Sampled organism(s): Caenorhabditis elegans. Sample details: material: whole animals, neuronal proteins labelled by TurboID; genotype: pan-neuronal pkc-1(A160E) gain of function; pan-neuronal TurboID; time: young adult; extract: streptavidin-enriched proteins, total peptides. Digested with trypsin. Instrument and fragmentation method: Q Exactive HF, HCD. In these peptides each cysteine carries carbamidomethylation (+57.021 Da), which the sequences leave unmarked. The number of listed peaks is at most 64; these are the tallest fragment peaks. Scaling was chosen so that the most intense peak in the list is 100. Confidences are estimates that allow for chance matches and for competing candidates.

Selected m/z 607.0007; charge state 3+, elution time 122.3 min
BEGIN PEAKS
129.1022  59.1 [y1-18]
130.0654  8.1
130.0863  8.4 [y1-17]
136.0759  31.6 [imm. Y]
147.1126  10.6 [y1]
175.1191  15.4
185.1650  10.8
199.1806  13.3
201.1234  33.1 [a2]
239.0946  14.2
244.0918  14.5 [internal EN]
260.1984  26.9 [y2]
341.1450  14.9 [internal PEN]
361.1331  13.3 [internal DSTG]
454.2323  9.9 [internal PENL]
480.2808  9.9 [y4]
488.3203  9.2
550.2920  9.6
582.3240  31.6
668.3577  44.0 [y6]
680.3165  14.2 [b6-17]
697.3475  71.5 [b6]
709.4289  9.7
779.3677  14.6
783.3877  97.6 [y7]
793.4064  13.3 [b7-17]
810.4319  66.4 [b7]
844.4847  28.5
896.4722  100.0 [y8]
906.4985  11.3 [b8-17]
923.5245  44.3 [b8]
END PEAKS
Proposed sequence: DLKPENLLIDSTGYLK 99%
PTMs: none
Elemental formula: C82H135N19O27
Calculated monoisotopic mass: 1817.9775 Da
Precursor mass error: +1.5 ppm
Intensity explained: 81%
Protein: cAMP-dependent protein kinase catalytic subunit (kin-1, P21137)
Protein's organism: Caenorhabditis elegans
Neutral mass: 1817.980 Da